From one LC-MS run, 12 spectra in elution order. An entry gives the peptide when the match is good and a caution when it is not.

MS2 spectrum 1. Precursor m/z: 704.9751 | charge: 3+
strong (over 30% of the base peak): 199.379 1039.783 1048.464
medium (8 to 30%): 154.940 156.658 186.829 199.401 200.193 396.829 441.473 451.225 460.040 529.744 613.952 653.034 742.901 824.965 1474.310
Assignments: none made
Best candidate: not identified

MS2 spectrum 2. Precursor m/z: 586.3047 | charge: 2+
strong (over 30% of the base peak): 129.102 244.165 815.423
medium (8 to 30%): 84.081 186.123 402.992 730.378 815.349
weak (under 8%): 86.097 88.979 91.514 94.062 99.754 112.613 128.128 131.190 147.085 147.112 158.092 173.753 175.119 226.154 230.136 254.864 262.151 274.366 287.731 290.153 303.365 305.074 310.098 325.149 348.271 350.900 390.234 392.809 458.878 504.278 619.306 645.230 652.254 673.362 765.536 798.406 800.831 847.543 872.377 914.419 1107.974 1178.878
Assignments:
* 175.119 = y1 +R
* 262.151 = y2 +S
* 504.278 = y4 +LE
* 619.306 = y5 +D
* 815.423 = y7 +PV
* 158.092 = y1-NH3
* 798.406 = y7-NH3
* 84.081 = imm. K-NH3
* 86.097 = imm. L/I
Best candidate: GGGGKPVDLESR
Estimated confidence: fair

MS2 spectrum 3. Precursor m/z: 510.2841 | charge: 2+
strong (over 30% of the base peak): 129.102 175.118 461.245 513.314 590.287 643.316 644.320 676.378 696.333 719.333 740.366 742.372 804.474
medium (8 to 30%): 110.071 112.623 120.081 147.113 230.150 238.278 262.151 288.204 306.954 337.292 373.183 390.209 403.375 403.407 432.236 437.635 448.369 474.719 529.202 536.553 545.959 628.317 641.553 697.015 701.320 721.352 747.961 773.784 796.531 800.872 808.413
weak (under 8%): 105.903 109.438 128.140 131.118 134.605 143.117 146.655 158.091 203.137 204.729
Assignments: none made
Best candidate: unassigned
Seems to contain ions of: KHAETELEEAQSR [z=3] - y1 175.118, y2 262.151, y3 390.209, y4 461.245, y5 590.287, b6 696.333, y6 719.333

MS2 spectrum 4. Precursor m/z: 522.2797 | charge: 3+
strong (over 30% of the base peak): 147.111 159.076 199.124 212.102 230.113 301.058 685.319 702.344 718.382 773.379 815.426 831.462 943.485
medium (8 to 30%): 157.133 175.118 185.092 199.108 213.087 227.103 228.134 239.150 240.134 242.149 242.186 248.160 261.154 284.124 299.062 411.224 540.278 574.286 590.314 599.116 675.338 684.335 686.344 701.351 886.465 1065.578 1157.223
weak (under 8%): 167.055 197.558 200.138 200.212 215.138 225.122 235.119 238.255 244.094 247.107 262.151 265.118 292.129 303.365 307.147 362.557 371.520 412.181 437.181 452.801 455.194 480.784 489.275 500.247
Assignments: none made
Best candidate: unknown
Seems to contain ions of: TGAIQYYTK [z=2] - y1 147.111, b2 159.076, b3 230.113, y2 248.160, y3 411.224, y4 574.286, y5 702.344, y6 815.426, y7 886.465, y8 943.485

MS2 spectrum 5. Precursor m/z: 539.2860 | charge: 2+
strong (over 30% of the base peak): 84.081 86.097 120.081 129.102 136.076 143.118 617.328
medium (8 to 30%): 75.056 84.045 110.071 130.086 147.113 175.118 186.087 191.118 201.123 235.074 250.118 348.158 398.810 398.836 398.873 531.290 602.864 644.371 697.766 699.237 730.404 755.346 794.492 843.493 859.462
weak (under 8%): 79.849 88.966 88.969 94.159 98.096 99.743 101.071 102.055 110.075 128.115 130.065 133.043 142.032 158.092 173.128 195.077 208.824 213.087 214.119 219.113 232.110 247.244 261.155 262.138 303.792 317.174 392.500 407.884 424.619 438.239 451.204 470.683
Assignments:
* 147.113 = y1 +K
* 262.138 = y2 +D
* 617.328 = y6
* 730.404 = y7 +L
* 843.493 = y8 +L
* 235.074 = b2 +M(+15.99)S
* 348.158 = b3 +L
* 129.102 = y1-H2O
* 130.086 = y1-NH3
* 84.045 = imm. Q-NH3
* 84.081 = imm. K-NH3
* 86.097 = imm. L/I
* 101.071 = imm. Q
Best candidate: M(+15.99)SLLGQGLDK
Estimated confidence: tentative

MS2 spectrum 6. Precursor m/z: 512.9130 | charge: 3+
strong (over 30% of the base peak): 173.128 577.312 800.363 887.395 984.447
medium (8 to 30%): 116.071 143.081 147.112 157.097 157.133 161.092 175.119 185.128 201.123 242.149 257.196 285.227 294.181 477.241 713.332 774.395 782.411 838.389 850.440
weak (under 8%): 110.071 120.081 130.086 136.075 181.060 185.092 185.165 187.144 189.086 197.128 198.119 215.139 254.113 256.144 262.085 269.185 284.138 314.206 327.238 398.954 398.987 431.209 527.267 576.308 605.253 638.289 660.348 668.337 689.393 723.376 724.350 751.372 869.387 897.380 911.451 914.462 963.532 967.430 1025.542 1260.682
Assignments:
* 147.112 = y1 +K
* 294.181 = y2 +F
* 198.119 = y3(2+) +T
* 751.372 = y6 +C(+57.02)PV
* 668.337 = y11(2+)
* 130.086 = y1-NH3
* 110.071 = imm. H
* 120.081 = imm. F
Best candidate: NSDGKFHC(+57.02)PVTFK
Estimated confidence: tentative
Probable second peptide in the scan: SLLAGLPSSGENTHR [z=3] - y1 175.119, b2 201.123, b3 314.206, y4 527.267, y6 713.332, y7 800.363, y8 887.395, y9 984.447

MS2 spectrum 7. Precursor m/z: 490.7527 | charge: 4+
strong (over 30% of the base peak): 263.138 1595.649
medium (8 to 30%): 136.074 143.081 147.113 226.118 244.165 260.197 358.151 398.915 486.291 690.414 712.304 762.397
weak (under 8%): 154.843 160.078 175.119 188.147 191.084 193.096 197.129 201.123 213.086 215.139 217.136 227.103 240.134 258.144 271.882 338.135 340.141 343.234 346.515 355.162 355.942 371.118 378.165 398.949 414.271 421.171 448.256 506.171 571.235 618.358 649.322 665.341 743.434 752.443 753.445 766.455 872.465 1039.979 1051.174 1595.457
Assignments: none made
Best candidate: unidentified

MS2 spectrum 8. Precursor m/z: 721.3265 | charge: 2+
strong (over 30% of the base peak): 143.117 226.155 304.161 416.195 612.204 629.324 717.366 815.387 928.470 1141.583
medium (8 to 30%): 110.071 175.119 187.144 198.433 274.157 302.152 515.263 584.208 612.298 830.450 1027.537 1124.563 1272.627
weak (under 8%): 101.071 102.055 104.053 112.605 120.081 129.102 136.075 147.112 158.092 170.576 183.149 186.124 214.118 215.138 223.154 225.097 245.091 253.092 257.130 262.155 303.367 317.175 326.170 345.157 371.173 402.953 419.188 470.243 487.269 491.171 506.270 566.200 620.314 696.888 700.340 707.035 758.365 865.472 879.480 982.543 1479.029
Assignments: none made
Best candidate: no peptide assigned

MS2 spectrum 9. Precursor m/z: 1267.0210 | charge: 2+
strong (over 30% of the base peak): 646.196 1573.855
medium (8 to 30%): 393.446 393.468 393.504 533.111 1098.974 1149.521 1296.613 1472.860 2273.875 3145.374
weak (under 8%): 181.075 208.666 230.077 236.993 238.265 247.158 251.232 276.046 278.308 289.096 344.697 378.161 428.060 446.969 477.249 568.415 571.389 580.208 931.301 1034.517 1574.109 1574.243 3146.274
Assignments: none made
Best candidate: no confident match

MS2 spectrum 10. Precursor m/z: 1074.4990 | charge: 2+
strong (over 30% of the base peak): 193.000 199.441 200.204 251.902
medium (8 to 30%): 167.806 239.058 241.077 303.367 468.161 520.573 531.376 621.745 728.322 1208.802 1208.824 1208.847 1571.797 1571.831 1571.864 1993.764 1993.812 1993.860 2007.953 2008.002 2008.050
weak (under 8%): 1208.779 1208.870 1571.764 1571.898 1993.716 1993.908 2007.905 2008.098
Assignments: none made
Best candidate: not identified

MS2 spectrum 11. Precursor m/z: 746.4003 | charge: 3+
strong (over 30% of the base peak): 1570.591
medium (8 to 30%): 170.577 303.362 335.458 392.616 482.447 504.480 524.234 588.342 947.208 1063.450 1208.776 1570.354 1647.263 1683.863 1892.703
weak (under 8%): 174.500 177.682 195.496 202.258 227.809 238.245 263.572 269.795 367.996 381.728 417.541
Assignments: none made
Best candidate: no reliable match

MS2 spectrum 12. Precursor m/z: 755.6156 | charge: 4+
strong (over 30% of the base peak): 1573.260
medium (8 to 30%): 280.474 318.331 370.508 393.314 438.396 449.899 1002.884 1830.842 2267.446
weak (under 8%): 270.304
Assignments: none made
Best candidate: no reliable match

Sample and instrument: The sample is from Schistosoma mansoni. Reanalysis of shotgun proteomics data from dissected esophageal fragments of adult Schistosoma mansoni worms, aimed at characterising esophageal gland proteins (such as MEG proteins) as potential vaccine antigens. The original design compared esophageal fragments with the posterior male body as a reference proteome. Dissected worm fragments were sonicated, denatured with RapiGest, reduced, alkylated and trypsin-digested; 700 ng of peptides per run were separated over a 90 min gradient on a Q Exactive HF in positive mode with Top16 DDA. Experimental condition: material: esophageal fragment of adult worm; time: adult, 45 days after mouse infection. Digest: trypsin. Instrument used: Q Exactive HF.